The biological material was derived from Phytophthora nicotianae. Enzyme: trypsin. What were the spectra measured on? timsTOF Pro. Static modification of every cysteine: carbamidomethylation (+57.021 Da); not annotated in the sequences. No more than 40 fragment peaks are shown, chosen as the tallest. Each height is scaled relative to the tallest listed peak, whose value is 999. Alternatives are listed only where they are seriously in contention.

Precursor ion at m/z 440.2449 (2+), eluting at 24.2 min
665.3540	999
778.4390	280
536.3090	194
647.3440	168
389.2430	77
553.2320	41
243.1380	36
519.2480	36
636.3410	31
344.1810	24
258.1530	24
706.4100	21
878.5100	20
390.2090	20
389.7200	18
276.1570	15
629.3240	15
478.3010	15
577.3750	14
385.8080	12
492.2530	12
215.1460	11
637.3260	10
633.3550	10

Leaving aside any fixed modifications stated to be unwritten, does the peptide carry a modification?
None.

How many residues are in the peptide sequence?
Its length is 7 residues.

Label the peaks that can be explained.
ion	m/z
y5	665.3540
y6	778.4390
y4	536.3090
y5-H2O	647.3440
y3	389.2430
internal EFLE	519.2480
b3	344.1810
y6++	389.7200
y2	276.1570

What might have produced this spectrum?
TLEFLEK (99%)

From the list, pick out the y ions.
y2, y3, y4, y5 and y6.

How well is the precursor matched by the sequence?
The theoretical value, m/z 440.2447, yields a relative error of +0.4 ppm.